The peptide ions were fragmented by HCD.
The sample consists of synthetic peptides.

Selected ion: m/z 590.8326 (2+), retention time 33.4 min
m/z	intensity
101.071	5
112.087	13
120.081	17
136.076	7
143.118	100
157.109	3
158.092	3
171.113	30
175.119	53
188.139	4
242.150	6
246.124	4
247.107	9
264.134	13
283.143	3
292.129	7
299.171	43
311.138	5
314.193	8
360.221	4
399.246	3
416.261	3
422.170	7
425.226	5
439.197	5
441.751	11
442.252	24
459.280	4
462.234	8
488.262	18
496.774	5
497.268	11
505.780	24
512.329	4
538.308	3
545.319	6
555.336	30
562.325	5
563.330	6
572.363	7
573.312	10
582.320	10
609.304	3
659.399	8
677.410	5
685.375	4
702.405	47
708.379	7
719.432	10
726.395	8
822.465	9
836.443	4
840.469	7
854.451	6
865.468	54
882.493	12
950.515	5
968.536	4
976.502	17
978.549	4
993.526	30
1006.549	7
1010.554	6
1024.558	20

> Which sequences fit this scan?
GIQYFLQRR
Reliability: 99%

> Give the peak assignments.
m/z 101.07: imm Q
m/z 112.09: imm R-NH3
m/z 120.08: imm F
m/z 136.08: imm Y
m/z 143.12: a2
m/z 157.11: y1-H2O
m/z 158.09: y1-NH3
m/z 171.11: b2
m/z 175.12: y1
m/z 242.15: int(IQ)
m/z 264.13: int(QY-CO)
m/z 283.14: int(YF-CO)
m/z 292.13: int(QY)
m/z 299.17: b3
m/z 311.14: int(YF)
m/z 314.19: y2-NH3
m/z 360.22: y5++
m/z 439.20: int(QYF)
m/z 441.75: y6++
m/z 442.25: y3-NH3
m/z 459.28: y3
m/z 462.23: b4
m/z 497.27: y7-NH3++
m/z 505.78: y7++
m/z 545.32: int(FLQR)
m/z 555.34: y4-NH3
m/z 562.33: y8++
m/z 572.36: y4
m/z 582.32: precursor-NH3++
m/z 609.30: b5
m/z 702.41: y5-NH3
m/z 719.43: y5
m/z 865.47: y6-NH3
m/z 882.49: y6
m/z 978.55: a8
m/z 993.53: y7-NH3
m/z 1006.55: b8
m/z 1010.55: y7

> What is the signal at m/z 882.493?
The identity of the m/z 882.493 peak is y6: the last 6 residues (YFLQRR), charge 1+.

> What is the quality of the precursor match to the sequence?
The error is -0.5 ppm relative to the theoretical m/z of 590.8329.